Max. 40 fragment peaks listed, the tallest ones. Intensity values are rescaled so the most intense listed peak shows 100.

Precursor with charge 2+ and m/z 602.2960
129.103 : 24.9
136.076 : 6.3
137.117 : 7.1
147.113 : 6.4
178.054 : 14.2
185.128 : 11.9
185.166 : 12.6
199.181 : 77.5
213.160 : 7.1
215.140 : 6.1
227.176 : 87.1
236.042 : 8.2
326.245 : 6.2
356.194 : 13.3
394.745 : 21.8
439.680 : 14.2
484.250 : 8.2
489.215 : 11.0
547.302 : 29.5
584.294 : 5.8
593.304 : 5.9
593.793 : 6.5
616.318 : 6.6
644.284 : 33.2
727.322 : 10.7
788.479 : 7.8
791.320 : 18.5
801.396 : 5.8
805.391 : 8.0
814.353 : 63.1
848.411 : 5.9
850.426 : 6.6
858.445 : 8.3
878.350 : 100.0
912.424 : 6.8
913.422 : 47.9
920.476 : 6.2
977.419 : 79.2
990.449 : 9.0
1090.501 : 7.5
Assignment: LLVSM[Oxidation]C[Carbamidomethyl]QGNR[Label:13C(6)15N(4)]
Chance of being right: 99%
Modifications: oxidation on M5, carbamidomethylation on C6 and a heavy SILAC label on R10
Chemical formula: C41[13C]6H84N12[15N]4O16S2
Calculated monoisotopic mass: 1202.5775 Da
Precursor mass error: -0.1 ppm
Share of listed intensity explained: 75%
Bonds covered: 8 of 9
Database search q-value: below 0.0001
Source protein: Annexin A7 (ANXA7, P20073)
Protein positions: 322-331
Protein's organism: Homo sapiens
Measured neutral mass: 1202.577 Da
Order not fixed by the main ion series: G8-N9
Labelled peaks:
y7	878.350
b2	227.176
y8	977.419
a2	199.181
y7-CH4SO	814.353
y8-CH4SO	913.422
y5	644.284
y6	791.320
y7++	439.680
y3	356.194
internal LV-CO	185.166
y1	185.128
y8++	489.215
y6-CH4SO	727.322
y4	484.250
y9	1090.501
internal LV	213.160
b3	326.245
b7	848.411

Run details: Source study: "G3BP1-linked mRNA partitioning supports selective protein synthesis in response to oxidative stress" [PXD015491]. The biological source of the sample is Homo sapiens. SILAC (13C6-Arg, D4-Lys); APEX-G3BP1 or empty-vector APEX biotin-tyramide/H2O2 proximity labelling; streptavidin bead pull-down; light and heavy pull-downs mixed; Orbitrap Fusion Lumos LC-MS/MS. Experimental condition: strain: PC-3; material: cells; extract: streptavidin pull-down of APEX-biotinylated proteins; silac mix: light empty-vector APEX control and heavy APEX-G3BP1. Proteins were proteolysed with trypsin. Acquired on Orbitrap Fusion Lumos with HCD.